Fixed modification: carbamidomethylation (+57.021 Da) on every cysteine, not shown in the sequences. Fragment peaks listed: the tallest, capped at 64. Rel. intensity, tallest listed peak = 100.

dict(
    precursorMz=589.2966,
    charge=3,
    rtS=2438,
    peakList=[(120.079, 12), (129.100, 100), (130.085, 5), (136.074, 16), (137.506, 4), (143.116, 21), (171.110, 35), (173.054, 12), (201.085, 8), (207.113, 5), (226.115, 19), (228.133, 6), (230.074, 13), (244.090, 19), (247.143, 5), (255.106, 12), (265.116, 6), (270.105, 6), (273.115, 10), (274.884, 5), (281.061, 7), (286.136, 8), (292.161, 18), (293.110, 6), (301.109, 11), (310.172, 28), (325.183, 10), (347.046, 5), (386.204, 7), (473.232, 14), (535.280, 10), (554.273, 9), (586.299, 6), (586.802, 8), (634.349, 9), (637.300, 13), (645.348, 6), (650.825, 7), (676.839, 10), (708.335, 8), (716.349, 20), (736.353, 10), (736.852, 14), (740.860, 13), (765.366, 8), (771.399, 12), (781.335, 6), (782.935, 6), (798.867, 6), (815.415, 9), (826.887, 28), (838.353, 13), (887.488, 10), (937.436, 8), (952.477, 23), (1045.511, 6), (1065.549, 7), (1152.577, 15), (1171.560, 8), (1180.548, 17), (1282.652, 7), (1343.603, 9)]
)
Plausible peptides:
1) LGDGAAESLHVKDYKY [0.99]
Modifications: none | Precursor error: -0.2 ppm | Share of listed intensity explained: 41% | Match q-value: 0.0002
Peak identities:
136.074  Imm-Y
143.116  a2
171.110  b2
230.074  int. GDG
244.090  int. DGA
286.136  b3
292.161  y2-H2O
301.109  int. GDGA
310.172  y2
473.232  y3
535.280  int. KDYK
676.839  y11 2+
716.349  y5
740.860  y13 2+
815.415  y6
826.887  y15 2+
952.477  y7
1065.549  y8
1152.577  y9

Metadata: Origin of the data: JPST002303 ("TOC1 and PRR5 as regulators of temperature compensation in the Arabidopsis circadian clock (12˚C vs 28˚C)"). Material from Arabidopsis thaliana was analysed. The digest was prepared with trypsin. Measured on Orbitrap Exploris 480 (HCD).